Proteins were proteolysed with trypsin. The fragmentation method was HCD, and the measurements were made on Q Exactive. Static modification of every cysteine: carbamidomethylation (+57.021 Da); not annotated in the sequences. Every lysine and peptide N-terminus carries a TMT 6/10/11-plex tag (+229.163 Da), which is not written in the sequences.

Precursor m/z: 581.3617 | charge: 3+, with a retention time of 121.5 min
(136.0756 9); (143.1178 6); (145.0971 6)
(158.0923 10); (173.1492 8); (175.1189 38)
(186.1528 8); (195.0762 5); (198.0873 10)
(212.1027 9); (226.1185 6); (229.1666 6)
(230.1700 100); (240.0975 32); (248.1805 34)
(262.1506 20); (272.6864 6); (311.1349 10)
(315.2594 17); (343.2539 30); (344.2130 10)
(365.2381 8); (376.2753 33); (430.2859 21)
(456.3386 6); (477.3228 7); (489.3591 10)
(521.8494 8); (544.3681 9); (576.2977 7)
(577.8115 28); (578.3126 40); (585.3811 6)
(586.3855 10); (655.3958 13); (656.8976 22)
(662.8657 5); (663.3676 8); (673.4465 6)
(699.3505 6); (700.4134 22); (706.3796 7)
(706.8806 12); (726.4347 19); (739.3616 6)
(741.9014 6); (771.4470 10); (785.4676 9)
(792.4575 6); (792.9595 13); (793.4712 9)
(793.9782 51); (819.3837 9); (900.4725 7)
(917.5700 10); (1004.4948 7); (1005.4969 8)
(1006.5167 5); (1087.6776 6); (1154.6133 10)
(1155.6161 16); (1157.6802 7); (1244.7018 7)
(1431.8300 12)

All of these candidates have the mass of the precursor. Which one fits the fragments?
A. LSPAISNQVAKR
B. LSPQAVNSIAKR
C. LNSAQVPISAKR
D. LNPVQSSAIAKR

Candidate B.

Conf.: confident
Assignments: 158.09 (y(1)-NH3), 175.12 (y(1)), 230.17 (tag ion), 315.26 (a(1)), 343.25 (b(1)), 430.29 (b(2)), 586.39 (y(3)-NH3), 655.40 (b(4)), 656.90 (y(10)(2+)), 700.41 (y(11)(2+)), 726.43 (b(5)), 917.57 (y(6)), 1087.68 (y(8))